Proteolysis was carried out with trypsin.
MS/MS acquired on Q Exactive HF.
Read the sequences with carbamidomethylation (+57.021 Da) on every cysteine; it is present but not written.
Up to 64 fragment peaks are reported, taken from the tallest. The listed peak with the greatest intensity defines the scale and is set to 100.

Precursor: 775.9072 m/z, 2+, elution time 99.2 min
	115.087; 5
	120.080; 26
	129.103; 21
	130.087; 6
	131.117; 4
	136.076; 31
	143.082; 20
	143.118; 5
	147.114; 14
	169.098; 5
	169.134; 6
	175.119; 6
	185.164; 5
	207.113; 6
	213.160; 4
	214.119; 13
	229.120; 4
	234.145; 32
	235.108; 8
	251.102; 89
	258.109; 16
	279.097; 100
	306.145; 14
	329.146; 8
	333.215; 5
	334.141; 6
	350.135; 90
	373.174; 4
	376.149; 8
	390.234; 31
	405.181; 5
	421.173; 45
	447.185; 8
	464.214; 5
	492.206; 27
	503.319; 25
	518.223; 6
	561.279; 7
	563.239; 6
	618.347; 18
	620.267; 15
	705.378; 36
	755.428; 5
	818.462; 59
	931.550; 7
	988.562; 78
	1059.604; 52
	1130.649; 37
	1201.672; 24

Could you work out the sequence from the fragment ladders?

The precursor sits at m/z 775.9072 with charge 2+, so the neutral mass is 1549.800 Da.

y-ion series, C-terminus onward, starting at 19.018 (water plus a proton):
y1 147.114: +128.096 = K
y2 234.145: +87.031 = S
y3 333.215: +99.070 = V
y4 390.234: +57.019 = G
y5 503.319: +113.085 = L/I
y6 618.347: +115.028 = D
y7 705.378: +87.031 = S
y8 818.462: +113.084 = L/I
y9 931.550: +113.088 = L/I
y10 988.562: +57.012 = G
y11 1059.604: +71.042 = A
y12 1130.649: +71.045 = A
y13 1201.672: +71.023 = A
End of the y ladder to MH+: 349.14 = a mass that would fit W + Y

b-ion ladder, read starting at the N-terminus, from a single proton (1.007):
b2 279.097: +278.090 = a mass that would fit D + Y, or F + M, or M + M(+15.99)
b3 350.135: +71.038 = A
b4 421.173: +71.038 = A
b5 492.206: +71.033 = A
b6 563.239: +71.033 = A
b7 620.267: +57.028 = G

Putting the steps together: {278.090}AAAAGLLSDLGVSK. This is not a full sequence. Any L could be I.

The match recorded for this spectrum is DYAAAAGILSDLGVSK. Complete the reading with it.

278.090 Da is DY, whose residues add up to 278.090.
Calculated mass 1549.799 Da; observed 1549.800 Da.

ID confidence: 0.99
Explained peaks: [(115.087, "internal-AA-28"), (129.103, "y1-18"), (130.087, "y1-17"), (136.076, "imm. Y"), (143.082, "internal-AA"), (147.114, "y1"), (207.113, "internal-YA-28"), (214.119, "internal-AAA"), (229.120, "internal-DL"), (234.145, "y2"), (235.108, "internal-YA"), (251.102, "a2"), (279.097, "b2"), (306.145, "internal-YAA"), (333.215, "y3"), (350.135, "b3"), (373.174, "internal-SDLG"), (390.234, "y4"), (421.173, "b4"), (464.214, "a5"), (492.206, "b5"), (503.319, "y5"), (563.239, "b6"), (618.347, "y6"), (620.267, "b7"), (705.378, "y7"), (818.462, "y8"), (931.550, "y9"), (988.562, "y10"), (1059.604, "y11"), (1130.649, "y12"), (1201.672, "y13")]